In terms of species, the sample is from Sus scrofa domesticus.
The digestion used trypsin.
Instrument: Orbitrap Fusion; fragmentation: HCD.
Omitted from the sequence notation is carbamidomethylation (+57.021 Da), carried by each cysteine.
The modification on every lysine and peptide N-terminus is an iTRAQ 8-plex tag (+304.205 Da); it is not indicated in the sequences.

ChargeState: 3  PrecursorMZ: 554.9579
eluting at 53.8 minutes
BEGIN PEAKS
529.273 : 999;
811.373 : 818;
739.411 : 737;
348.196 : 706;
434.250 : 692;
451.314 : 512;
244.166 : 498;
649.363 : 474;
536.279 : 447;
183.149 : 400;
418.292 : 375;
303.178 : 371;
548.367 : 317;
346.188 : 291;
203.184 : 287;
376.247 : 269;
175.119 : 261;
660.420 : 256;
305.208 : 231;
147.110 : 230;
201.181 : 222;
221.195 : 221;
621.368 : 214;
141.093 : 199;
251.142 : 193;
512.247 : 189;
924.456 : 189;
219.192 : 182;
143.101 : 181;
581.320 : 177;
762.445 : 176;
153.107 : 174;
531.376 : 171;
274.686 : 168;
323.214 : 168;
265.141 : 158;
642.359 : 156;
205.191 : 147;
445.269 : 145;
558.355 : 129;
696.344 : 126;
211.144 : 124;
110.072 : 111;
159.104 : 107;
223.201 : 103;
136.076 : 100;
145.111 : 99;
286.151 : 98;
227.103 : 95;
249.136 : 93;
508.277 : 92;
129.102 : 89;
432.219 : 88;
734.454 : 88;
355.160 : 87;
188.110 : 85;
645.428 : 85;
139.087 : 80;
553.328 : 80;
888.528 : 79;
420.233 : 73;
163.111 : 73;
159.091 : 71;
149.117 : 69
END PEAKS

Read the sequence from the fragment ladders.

Precursor m/z 554.9579 at 3+ works out to 1661.852 Da neutral mass.

From the C-terminus, the y series, with water plus one proton (19.018) as its origin:
y1 175.119: +156.101 = R
y2 303.178: +128.059 = Q
y3 432.219: +129.041 = E
y4 529.273: +97.054 = P
y5 642.359: +113.086 = L/I
y6 739.411: +97.052 = P
Gap from the last y ion to MH+: 923.45 = a gap, left open

b ions, from the N-terminus, starting at a proton (1.007):
b1 434.250: +433.243 = E with the terminal +304.21
b2 581.320: +147.070 = F
b3 696.344: +115.024 = D
b4 811.373: +115.029 = D
b5 924.456: +113.083 = L/I

The match is the peptide EFDDLPLPEQR. Its calculated mass is 1661.857 Da. The ladders do not distinguish L from I.

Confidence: firm, 99%
Peak assignments:
m/z 175.12: y_1
m/z 303.18: y_2
m/z 432.22: y_3
m/z 529.27: y_4
m/z 265.14: y_4^2
m/z 642.36: y_5
m/z 739.41: y_6
m/z 434.25: b_1
m/z 581.32: b_2
m/z 696.34: b_3
m/z 811.37: b_4
m/z 924.46: b_5
m/z 286.15: y_2-17
m/z 512.25: y_4-17
m/z 553.33: a_2
m/z 355.16: internal-PEQ